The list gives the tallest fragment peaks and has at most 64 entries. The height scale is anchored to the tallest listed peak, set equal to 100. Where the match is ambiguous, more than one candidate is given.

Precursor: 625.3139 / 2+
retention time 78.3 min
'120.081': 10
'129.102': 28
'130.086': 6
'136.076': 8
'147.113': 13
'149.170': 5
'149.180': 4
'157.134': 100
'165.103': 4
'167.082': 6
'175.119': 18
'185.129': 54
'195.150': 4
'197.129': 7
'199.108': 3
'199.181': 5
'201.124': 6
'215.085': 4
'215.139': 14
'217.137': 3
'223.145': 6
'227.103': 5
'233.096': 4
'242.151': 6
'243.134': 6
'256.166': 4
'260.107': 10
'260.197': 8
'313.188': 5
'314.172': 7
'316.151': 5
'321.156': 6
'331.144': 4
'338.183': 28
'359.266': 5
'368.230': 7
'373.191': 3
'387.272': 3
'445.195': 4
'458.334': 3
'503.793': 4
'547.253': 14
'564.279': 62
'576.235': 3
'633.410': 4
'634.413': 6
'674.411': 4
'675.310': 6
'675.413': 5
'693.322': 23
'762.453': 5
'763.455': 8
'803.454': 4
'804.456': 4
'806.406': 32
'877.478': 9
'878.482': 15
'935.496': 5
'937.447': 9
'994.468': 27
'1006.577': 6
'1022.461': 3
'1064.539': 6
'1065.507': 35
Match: ALAGMLEPEYR
Conf.: firm, 99%
PTMs: none; Chemical formula: C55H88N14O17S; Bonds covered: 8 of 10; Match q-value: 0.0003; Organism: Fusobacterium nucleatum; Order not shown by the fragments: A1-L2, P8-E9
Fragment matches: imm. Y at 136.076 | a2 at 157.134 | y1 at 175.119 | b2 at 185.129 | internal-EP-CO at 199.108 | internal-EP at 227.103 | internal-LAG at 242.151 | b3 at 256.166 | internal-AGM at 260.107 | b4 at 313.188 | y2-NH3 at 321.156 | y2 at 338.183 | internal-LAGM at 373.191 | y4-NH3 at 547.253 | y4 at 564.279 | y5-H2O at 675.310 | y5 at 693.322 | y6 at 806.406 | y7 at 937.447 | y8 at 994.468 | y9 at 1065.507
Likely interfering peptide: EIKDEFVVLR/2 at m/z 624.35, with b2 at 243.134 | y3 at 387.272 | y5 at 633.410 | y6 at 762.453 | y7 at 877.478

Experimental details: The sample was obtained from Fusobacterium nucleatum subsp. nucleatum ATCC 23726. Experimental condition: strain: ATCC 23726; material: cells; genome: NZ_CP028109.1. The digestion used trypsin. Data were collected with HCD fragmentation on Orbitrap Fusion.